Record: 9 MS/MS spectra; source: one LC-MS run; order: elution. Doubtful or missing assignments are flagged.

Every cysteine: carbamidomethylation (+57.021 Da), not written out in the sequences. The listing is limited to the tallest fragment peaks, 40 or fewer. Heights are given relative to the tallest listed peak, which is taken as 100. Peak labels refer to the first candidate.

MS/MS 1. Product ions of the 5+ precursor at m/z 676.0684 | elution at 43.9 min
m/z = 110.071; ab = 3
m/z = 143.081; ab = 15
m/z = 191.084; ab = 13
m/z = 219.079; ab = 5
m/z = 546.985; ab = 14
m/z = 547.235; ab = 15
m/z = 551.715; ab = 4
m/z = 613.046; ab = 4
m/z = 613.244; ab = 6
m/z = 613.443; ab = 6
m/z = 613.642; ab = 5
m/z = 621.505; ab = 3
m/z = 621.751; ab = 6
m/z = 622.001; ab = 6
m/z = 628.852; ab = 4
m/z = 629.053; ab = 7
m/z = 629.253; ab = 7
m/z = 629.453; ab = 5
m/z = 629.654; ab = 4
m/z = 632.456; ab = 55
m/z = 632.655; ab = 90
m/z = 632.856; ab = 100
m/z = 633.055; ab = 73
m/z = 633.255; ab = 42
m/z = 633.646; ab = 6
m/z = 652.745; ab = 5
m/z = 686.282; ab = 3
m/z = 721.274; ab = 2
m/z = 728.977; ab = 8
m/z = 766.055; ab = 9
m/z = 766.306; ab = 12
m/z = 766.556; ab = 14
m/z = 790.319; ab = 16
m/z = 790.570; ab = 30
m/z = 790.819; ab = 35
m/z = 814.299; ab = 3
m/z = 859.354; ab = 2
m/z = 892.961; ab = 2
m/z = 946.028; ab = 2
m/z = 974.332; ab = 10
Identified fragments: y(6) at 814.299; y(8)(2+) at 551.715; y(10)(2+) at 652.745; y(11)(2+) at 721.274; y(17)(3+) at 728.977; y(22)(3+) at 946.028; y(24)(5+) at 613.046; y(25)(5+) at 632.456; b(2) at 219.079; a(2) at 191.084; imm. H at 110.071; y(24)(5+)+i at 613.244; y(24)(5+)+2i at 613.443; y(24)(5+)+3i at 613.642; y(25)(5+)+i at 632.655; y(25)(5+)+2i at 632.856; y(25)(5+)+3i at 633.055
Possible peptides: {"SMPPQCSCEDIRLNSCHSDCKSCMCTR": "strong, 90%"}

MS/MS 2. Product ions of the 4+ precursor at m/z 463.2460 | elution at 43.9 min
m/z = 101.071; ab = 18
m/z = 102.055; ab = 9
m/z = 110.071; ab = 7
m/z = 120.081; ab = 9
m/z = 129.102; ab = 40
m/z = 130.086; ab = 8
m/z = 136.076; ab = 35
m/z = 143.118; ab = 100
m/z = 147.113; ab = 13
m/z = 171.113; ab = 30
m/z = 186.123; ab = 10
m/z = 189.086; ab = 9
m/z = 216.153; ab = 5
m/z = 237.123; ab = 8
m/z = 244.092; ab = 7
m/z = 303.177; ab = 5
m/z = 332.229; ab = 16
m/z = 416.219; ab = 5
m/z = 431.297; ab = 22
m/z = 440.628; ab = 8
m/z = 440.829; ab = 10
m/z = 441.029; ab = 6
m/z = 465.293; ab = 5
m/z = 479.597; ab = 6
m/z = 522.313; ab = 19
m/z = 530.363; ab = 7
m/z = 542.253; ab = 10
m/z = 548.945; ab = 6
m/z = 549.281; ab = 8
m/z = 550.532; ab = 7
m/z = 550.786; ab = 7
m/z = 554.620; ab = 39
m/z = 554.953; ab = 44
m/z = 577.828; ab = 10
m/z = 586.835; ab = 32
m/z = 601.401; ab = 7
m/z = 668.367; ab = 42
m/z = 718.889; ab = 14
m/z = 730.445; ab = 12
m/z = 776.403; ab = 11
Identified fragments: y(1) at 147.113; y(3) at 332.229; y(4) at 431.297; y(4)(2+) at 216.153; y(5) at 530.363; y(6) at 601.401; y(7) at 730.445; y(9)(2+) at 465.293; y(10)(2+) at 522.313; y(11)(2+) at 586.835; y(12)(2+) at 668.367; y(13)(2+) at 718.889; y(13)(3+) at 479.597; y(14)(2+) at 776.403; b(2) at 171.113; y(1)-H2O at 129.102; y(1)-NH3 at 130.086; y(11)-H2O(2+) at 577.828; a(2) at 143.118; int. GK at 186.123; int. QD at 244.092; imm. Q at 101.071; imm. E at 102.055; imm. Y at 136.076
Possible peptides: {"AVQDTYENAKEAVVGKK": "very strong, 99%"}

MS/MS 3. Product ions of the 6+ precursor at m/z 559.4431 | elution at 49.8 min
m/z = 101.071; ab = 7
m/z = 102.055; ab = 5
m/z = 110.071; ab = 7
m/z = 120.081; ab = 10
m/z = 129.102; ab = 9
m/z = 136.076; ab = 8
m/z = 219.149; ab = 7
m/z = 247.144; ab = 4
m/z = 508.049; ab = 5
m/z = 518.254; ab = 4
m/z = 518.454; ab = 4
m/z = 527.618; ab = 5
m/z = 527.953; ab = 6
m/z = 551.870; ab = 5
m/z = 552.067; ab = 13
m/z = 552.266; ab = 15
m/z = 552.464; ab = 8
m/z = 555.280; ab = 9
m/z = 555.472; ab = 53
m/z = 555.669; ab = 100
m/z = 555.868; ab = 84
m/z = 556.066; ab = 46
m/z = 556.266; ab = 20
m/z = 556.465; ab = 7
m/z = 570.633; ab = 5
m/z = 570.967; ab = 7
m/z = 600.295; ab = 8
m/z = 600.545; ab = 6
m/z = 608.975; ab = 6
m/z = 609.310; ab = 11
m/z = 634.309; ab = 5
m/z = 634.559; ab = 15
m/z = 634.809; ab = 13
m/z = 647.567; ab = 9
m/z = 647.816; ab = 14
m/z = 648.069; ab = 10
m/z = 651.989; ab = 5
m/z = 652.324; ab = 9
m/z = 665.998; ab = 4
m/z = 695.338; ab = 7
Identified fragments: y(17)(3+) at 665.998; b(2) at 247.144; y(1)-H2O at 129.102; a(2) at 219.149; imm. Q at 101.071; imm. E at 102.055; imm. H at 110.071; imm. F at 120.081; imm. Y at 136.076
Possible peptides: {"VFYLAGNPDIEHPETMQQQQQQKSHGGRK": "weak, 60%"}

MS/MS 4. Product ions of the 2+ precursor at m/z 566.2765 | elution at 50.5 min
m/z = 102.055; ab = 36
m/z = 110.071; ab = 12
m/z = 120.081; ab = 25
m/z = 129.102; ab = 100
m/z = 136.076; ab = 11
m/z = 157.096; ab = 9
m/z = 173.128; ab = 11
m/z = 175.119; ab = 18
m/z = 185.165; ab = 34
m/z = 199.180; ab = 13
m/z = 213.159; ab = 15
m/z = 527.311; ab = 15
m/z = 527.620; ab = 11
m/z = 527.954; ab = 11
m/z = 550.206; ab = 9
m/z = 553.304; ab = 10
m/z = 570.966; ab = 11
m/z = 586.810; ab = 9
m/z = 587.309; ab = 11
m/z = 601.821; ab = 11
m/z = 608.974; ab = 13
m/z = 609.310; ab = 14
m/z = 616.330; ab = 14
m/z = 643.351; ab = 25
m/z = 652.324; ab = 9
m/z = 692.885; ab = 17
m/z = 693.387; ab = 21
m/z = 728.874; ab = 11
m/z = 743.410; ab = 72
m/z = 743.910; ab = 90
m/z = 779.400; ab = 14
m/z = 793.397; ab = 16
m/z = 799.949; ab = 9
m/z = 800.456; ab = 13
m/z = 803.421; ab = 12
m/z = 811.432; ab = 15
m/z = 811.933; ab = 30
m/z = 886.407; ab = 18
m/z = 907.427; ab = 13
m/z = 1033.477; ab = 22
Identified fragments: none made
Possible peptides: none found

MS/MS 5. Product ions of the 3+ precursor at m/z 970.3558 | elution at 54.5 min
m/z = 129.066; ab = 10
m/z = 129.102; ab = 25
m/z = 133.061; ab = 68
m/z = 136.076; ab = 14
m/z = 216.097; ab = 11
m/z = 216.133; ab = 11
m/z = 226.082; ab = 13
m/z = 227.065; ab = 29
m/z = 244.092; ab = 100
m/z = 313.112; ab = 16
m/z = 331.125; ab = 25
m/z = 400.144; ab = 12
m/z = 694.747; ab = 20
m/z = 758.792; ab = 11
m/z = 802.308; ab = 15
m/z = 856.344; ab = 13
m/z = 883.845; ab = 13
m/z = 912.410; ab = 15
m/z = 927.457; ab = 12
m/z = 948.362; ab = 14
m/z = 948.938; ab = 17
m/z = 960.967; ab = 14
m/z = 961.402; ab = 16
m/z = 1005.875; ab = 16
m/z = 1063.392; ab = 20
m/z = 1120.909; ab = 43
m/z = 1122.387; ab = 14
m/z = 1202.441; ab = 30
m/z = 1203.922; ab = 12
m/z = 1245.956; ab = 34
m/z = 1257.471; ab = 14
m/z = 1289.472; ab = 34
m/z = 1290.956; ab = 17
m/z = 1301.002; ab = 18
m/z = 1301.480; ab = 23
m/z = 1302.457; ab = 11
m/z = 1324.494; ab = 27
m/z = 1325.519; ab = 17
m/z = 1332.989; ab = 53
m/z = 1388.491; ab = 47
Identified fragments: none made
Possible peptides: none found

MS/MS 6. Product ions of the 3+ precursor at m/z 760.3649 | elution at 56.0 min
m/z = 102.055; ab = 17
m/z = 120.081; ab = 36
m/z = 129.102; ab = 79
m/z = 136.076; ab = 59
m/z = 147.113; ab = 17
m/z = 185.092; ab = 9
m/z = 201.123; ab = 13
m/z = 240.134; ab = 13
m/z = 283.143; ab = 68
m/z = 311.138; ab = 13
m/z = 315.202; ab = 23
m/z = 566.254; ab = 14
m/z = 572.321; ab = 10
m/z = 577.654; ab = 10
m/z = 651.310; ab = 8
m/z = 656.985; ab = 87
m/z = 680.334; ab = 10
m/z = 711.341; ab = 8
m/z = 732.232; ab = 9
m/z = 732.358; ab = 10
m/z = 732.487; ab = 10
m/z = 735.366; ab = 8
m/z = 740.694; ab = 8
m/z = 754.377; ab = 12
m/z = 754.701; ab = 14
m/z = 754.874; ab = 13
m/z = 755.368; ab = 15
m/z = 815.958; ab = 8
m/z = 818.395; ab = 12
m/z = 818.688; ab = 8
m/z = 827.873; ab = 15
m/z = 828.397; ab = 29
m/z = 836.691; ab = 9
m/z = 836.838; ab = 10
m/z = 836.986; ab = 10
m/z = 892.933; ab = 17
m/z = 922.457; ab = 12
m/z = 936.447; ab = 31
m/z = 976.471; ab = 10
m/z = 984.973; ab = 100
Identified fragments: y(1) at 147.113; y(3) at 315.202; y(14)(2+) at 754.874; y(16)(2+) at 892.933; y(17)(2+) at 936.447; y(18)(2+) at 984.973; y(18)(3+) at 656.985; y(19)(3+) at 711.341; b(2) at 311.138; y(1)-H2O at 129.102; y(2)-NH3 at 201.123; a(2) at 283.143; int. PS at 185.092; imm. E at 102.055; imm. F at 120.081; imm. Y at 136.076
Possible peptides: {"FYPSEFGNDVDRTHAVEPAK": "strong, 90%"}

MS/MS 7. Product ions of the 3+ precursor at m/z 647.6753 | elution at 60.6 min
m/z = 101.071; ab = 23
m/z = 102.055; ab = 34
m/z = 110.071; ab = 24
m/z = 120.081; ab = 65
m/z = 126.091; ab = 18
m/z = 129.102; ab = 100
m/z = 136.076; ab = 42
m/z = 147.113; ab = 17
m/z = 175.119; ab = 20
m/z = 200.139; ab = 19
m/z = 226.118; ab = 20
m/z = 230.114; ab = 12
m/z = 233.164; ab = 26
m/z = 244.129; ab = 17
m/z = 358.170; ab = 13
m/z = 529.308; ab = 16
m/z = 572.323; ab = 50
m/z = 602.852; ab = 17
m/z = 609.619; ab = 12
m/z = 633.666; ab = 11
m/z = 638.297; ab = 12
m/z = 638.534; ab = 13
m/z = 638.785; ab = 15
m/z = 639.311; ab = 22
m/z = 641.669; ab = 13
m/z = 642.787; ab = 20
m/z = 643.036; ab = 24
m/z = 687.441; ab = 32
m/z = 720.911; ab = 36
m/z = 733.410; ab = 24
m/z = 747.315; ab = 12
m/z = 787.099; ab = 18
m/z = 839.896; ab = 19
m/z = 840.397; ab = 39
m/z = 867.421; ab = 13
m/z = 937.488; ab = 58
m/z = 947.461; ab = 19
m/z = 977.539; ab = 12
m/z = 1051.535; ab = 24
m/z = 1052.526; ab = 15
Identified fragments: none made
Possible peptides: none found

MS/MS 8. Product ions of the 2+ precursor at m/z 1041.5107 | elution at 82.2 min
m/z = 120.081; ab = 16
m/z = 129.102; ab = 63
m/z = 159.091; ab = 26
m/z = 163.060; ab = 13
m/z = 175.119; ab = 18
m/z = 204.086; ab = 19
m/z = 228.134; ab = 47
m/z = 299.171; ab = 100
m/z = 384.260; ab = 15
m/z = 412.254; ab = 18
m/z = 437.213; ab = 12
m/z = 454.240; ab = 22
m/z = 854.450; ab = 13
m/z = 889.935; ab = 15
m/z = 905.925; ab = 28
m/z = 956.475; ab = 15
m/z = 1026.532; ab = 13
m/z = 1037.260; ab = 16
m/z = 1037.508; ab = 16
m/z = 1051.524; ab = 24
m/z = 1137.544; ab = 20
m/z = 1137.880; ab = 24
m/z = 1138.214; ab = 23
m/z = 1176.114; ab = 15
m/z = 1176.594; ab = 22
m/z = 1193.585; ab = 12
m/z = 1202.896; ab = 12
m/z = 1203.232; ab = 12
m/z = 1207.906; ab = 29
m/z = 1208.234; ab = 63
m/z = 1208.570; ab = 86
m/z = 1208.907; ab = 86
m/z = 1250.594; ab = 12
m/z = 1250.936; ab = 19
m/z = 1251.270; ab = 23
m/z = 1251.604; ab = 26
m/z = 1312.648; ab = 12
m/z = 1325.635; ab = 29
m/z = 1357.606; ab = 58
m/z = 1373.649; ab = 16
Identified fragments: none made
Possible peptides: none found

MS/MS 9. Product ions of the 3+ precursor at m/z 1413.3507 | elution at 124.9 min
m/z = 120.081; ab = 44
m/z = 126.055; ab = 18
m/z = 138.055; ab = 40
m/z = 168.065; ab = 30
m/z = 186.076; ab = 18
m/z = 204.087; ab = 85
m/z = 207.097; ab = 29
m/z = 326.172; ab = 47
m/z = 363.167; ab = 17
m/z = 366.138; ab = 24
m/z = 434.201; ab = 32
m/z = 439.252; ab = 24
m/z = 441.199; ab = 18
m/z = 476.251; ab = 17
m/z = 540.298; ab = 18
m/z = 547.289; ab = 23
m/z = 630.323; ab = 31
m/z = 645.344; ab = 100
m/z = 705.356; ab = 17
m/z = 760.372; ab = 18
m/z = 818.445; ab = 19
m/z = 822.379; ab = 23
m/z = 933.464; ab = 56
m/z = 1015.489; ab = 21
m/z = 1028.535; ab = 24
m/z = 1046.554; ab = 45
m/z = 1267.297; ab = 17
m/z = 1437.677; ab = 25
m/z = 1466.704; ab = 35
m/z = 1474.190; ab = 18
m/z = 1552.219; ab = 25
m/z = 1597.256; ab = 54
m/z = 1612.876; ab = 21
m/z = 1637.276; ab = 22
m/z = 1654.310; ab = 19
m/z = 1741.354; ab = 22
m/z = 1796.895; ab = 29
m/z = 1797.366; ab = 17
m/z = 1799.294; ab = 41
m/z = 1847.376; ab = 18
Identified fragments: none made
Possible peptides: unassigned

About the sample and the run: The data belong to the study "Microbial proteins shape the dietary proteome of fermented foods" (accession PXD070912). The sample: material: tempeh; extract: SDS lysate, S-Trap tryptic peptides. Digestion of the proteins employed trypsin. Spectra from Orbitrap Exploris 480, fragmentation method HCD.